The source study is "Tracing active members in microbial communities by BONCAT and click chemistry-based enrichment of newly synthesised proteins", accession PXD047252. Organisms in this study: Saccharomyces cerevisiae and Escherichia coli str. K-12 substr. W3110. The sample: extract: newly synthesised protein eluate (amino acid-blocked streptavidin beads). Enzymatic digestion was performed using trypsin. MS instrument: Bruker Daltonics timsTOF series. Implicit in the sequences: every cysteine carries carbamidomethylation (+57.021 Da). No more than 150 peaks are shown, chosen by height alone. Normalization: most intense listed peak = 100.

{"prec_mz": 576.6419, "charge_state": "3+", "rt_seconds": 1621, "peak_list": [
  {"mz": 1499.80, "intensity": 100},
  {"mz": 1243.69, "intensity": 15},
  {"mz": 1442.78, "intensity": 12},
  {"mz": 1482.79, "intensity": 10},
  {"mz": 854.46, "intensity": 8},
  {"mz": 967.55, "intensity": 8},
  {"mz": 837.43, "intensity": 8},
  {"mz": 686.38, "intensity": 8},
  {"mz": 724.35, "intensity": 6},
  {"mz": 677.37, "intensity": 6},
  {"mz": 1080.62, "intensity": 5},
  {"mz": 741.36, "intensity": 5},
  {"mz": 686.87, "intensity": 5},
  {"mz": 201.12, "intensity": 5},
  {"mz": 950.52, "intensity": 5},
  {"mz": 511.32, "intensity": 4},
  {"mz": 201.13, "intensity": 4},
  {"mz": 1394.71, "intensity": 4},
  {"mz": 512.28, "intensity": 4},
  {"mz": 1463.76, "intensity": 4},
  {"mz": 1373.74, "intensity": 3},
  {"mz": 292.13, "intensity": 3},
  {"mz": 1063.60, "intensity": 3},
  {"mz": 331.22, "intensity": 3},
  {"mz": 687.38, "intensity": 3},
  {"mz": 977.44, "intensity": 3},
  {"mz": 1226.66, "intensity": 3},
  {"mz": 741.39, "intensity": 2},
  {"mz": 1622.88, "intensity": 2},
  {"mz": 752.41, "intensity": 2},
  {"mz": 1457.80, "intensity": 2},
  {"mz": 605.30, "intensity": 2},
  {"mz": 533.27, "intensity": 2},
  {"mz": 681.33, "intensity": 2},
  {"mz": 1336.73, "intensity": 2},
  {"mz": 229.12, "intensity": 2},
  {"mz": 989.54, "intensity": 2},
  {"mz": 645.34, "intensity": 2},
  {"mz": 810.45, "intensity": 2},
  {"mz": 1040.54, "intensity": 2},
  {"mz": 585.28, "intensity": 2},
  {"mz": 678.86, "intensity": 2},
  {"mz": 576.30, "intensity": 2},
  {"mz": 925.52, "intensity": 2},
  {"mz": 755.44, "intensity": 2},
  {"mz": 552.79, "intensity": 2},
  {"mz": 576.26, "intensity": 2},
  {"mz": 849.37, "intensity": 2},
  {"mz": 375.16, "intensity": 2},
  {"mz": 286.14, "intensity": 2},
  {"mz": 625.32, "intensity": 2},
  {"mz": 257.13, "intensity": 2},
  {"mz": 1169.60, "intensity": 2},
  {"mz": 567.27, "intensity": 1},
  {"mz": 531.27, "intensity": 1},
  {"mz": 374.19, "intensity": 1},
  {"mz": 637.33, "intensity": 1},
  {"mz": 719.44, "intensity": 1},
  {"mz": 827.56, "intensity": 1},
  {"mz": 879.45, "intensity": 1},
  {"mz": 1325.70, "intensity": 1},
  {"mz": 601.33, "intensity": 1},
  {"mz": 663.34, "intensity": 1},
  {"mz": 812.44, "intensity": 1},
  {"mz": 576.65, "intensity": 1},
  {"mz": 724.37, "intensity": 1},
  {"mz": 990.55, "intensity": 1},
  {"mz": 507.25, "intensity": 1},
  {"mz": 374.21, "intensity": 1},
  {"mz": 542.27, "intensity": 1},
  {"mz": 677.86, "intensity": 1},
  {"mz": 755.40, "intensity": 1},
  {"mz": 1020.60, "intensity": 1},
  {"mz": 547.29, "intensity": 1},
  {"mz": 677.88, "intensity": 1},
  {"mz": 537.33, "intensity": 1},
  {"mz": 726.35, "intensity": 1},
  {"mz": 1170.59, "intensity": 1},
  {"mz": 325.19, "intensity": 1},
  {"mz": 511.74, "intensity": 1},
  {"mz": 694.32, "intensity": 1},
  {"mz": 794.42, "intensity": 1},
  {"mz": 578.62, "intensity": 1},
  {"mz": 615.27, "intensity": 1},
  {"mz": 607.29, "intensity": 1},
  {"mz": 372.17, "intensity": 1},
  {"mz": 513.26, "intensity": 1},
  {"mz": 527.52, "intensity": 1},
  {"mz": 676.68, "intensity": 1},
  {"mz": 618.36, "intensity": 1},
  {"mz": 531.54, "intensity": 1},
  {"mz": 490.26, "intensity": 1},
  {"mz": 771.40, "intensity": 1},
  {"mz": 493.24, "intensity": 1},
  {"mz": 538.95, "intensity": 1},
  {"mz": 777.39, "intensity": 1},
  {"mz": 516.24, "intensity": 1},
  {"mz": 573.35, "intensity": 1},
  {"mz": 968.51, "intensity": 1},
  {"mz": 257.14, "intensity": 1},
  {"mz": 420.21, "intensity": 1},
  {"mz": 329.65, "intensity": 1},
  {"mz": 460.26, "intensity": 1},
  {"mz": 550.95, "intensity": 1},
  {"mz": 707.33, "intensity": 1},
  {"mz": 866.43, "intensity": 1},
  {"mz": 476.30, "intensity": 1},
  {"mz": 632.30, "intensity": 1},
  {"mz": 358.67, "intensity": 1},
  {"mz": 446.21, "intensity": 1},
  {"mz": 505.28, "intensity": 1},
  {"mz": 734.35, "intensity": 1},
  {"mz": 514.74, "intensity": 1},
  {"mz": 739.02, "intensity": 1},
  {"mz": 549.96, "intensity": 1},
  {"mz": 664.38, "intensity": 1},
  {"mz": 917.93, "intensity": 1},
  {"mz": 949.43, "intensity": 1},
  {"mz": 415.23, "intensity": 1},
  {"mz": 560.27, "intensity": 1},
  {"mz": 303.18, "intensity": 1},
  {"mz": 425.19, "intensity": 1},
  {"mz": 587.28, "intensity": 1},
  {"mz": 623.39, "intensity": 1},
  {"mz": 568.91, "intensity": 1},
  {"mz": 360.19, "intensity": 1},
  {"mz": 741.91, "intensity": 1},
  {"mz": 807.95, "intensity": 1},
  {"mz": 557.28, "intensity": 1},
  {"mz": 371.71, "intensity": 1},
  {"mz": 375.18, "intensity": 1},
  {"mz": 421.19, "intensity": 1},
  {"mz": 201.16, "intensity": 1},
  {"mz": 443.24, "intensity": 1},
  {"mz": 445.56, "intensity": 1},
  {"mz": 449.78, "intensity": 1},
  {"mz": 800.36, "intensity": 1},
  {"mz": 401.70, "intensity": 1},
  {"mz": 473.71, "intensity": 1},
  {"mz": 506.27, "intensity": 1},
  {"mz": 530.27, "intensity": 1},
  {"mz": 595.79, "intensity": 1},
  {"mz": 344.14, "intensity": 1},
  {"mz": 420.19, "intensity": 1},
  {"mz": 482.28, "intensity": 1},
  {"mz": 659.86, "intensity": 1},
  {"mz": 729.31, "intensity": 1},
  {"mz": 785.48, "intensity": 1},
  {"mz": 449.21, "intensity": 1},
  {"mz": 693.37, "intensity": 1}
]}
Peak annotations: y2 +RR (331.22) | y3 +E (460.26) | y4 +S (547.29) | y6 +GH (741.36) | y7 +I (854.46) | y8 +I (967.55) | y9 +I (1080.62) | y10 +Y (1243.69) | y11^2 +Q (686.38) | y12 +A (1442.78) | y13 +G (1499.80) | b2 +DI (229.12) | b3 +G (286.14) | b14^2 (777.39) | y3-NH3 (443.24) | y4-NH3 (530.27) | y6-NH3 (724.35) | y7-NH3 (837.43) | y8-NH3 (950.52) | y9-NH3 (1063.60) | y10-NH3 (1226.66) | y11-H2O^2 (677.37) | y11-NH3^2 (677.86) | y13-NH3 (1482.79) | y13-H2O^2 (741.39) | a2 (201.12) | internal-QY (292.13) | internal-GAQY (420.19) | y11^2 M+1 (686.87)
Suggested sequence: DIGAQYIIIGHSERR
Reliability: 99%
PTMs: none; Theoretical neutral mass: 1726.9115 Da; Error: -4.4 ppm; Explained intensity: 59%; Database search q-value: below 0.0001; Source protein: Triosephosphate isomerase (tpiA, P0A860); Measured neutral mass: 1726.904 Da; Order not shown by the fragments: D1-I2, G10-H11